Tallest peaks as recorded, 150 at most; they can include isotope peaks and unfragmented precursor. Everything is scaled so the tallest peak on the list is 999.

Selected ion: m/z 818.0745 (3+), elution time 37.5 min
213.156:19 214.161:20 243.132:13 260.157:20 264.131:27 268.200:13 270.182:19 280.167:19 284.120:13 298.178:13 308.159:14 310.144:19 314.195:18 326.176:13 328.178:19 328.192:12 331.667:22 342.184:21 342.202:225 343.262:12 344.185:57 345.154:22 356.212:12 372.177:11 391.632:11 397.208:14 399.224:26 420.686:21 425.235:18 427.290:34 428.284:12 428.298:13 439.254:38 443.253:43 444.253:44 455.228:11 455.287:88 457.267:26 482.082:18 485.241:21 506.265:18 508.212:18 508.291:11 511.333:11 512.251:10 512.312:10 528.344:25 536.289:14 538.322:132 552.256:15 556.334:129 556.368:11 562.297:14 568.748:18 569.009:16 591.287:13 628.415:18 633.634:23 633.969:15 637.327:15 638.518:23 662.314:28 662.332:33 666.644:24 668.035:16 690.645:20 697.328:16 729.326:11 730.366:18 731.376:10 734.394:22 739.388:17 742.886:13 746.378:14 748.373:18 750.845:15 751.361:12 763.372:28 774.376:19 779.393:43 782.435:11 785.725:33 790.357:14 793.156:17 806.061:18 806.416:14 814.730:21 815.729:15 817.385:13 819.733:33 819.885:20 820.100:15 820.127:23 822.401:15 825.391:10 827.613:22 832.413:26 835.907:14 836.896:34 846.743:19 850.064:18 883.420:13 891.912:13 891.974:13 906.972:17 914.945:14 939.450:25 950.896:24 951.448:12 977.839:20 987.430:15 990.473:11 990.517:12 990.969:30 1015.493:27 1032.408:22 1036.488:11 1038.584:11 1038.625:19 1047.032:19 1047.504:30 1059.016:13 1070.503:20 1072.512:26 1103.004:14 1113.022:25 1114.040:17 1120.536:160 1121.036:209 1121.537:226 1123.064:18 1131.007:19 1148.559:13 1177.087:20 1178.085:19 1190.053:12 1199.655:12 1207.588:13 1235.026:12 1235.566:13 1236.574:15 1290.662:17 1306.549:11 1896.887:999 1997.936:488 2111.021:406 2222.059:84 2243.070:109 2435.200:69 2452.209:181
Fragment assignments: 508.291 is y_4, 637.327 is y_5 +E, 1015.493 is y_9, 1072.512 is y_10 +G, 1235.566 is y_11 +Y, 750.845 is y_13²⁺ +HQ, 835.907 is y_15²⁺ +GI, 1896.887 is y_17 +PE, 1997.936 is y_18 +T, 2111.021 is y_19 +L, 1120.536 is y_20²⁺ +E, 1177.087 is y_21²⁺ +L, 342.202 is b_3 +VLE, 455.287 is b_4 +L, 556.334 is b_5 +T, 782.435 is b_7 +PE, 891.912 is y_16-NH3²⁺, 990.473 is y_18-H2O²⁺, 1047.504 is y_19-NH3²⁺, 2222.059 is y_20-H2O, 538.322 is b_5-H2O, 427.290 is a_4, 2452.209 is p, 243.132 is internal LE, 344.185 is internal ELT, 397.208 is internal PEGI, 457.267 is internal LELT, 428.298 is a_4 iso1, 1121.036 is y_20²⁺ iso1, 1121.537 is y_20²⁺ iso2, 1236.574 is y_11 iso1
Sequence: VLELTPEGIHQYGGGYTEYVAR (prob. 90%)
Mass error: -2.2 ppm | Explained intensity: 61% | Bond coverage: 12 of 21 | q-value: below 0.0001 | Source protein: Probable ATP-binding protein YbiT (CCNA_01050, A0A0H3C5C8) | Protein positions: 509-530 | Measured neutral mass: 2451.202 Da | Residues the ladder does not order: P6-E7, G8-I9, H10-Q11, G14-T17, Y19-R22

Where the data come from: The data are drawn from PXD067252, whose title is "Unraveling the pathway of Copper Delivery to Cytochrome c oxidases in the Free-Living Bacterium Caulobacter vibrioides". Sample origin: Caulobacter vibrioides NA1000. Conditions of this sample: strain: NA1000; material: whole cells. The proteins had been digested by trypsin. Instrument used: timsTOF Pro.